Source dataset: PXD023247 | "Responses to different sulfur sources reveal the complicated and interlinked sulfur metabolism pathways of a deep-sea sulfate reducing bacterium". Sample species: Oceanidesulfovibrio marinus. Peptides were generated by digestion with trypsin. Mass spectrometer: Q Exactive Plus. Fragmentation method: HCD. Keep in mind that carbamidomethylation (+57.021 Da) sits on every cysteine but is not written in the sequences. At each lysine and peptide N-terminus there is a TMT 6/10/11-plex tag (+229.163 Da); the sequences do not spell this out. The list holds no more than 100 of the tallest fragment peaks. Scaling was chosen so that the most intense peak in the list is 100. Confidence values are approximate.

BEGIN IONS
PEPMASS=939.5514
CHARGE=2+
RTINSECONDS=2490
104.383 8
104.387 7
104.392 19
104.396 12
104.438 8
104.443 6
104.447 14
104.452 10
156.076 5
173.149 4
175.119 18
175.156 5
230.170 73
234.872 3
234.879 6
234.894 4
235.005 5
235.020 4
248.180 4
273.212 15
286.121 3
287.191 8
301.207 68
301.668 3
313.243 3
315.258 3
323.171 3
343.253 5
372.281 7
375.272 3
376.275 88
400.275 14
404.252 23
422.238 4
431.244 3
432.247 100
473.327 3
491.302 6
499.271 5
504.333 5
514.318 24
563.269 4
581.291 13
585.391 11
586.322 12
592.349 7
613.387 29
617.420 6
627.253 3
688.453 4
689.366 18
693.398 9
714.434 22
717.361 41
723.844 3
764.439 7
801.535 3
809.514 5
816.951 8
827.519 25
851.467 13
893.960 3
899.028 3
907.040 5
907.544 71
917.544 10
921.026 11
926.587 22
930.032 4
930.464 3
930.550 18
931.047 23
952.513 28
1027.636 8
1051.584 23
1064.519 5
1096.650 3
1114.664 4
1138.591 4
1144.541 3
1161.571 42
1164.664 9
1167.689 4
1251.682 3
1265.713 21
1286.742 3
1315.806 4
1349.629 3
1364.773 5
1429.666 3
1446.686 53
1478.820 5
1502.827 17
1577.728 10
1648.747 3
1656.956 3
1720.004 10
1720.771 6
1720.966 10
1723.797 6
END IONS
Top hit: GLNVTIVTSATTDK (0.99)
Theoretical neutral mass: 1877.0875 Da | Intensity explained: 41% | Bond coverage: 13 of 13 | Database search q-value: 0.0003 | Order not shown by the fragments: none
Fragment annotation: {"376.275": "y1", "230.170": "cleaved tag", "613.387": "b4", "952.513": "y7", "827.519": "b6", "514.318": "b3", "1051.584": "y8", "931.047": "precursor-H2O(2+) iso1", "714.434": "b5", "926.587": "b7", "1265.713": "y10", "930.550": "precursor-H2O(2+)", "1502.827": "b13", "400.275": "b2", "851.467": "y6", "585.391": "a4", "1164.664": "y9", "693.398": "y4", "287.191": "b1", "1027.636": "b8", "592.349": "y3", "764.439": "y5", "372.281": "a2", "491.302": "y2", "809.514": "b6-H2O", "1364.773": "y11", "1478.820": "y12", "1167.689": "b10-H2O", "1114.664": "b9", "1096.650": "b9-H2O", "1286.742": "b11"}
Likely co-fragmented peptide: AMPGMPPQVICYER, charge 2, m/z 939.47; its peaks: y1 175.119, b2 432.247, b4 586.322, y4 627.253, b5 717.361, y8 1064.519, b9 1138.591, y9 1161.571, b10 1251.682, y11 1349.629, y12 1446.686, y13 1577.728